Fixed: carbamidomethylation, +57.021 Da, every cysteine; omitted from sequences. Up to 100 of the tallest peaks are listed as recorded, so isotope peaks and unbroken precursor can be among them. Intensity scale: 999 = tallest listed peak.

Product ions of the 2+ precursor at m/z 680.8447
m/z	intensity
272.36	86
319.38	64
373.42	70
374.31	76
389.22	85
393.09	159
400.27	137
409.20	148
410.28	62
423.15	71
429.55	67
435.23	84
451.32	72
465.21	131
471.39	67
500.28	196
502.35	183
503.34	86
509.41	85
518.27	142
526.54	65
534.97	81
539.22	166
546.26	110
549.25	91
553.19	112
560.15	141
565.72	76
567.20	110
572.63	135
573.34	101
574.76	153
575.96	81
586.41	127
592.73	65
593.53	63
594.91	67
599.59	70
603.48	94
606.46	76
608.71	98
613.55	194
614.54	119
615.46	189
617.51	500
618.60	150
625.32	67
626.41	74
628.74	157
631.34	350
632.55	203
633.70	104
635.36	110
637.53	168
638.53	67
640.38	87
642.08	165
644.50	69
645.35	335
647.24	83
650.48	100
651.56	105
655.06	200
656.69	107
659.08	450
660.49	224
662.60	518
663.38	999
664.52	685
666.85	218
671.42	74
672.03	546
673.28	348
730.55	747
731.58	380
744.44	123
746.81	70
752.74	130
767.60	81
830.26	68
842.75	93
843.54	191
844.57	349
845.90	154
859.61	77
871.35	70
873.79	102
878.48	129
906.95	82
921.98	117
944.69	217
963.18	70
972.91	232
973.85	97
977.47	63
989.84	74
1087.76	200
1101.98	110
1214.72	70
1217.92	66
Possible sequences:
1) SGEDEIIDEILK	99%
Mods: none | Formula: C58H97N13O24 | Observed mass: 1359.675 Da
Peaks accounted for: 373.42: y3 | 502.35: y4 | 617.51: y5 | 730.55: y6 | 843.54: y7 | 1087.76: y9 | 637.53: y11²⁺ | 389.22: b4 | 518.27: b5 | 631.34: b6 | 744.44: b7 | 859.61: b8 | 1214.72: b11 | 500.28: b5-H2O | 672.03: precursor-H2O²⁺ | 618.60: y5+i | 731.58: y6+i

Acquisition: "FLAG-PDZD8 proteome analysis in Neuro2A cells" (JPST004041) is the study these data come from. Sample: Mus musculus. Experimental condition: strain: Neuro2A; material: cells; extract: anti-FLAG immunoprecipitate, SDS-PAGE. Digested with trypsin. Acquisition instrument: LTQ Orbitrap. MS2 resolution: low (0.5 m/z tolerance).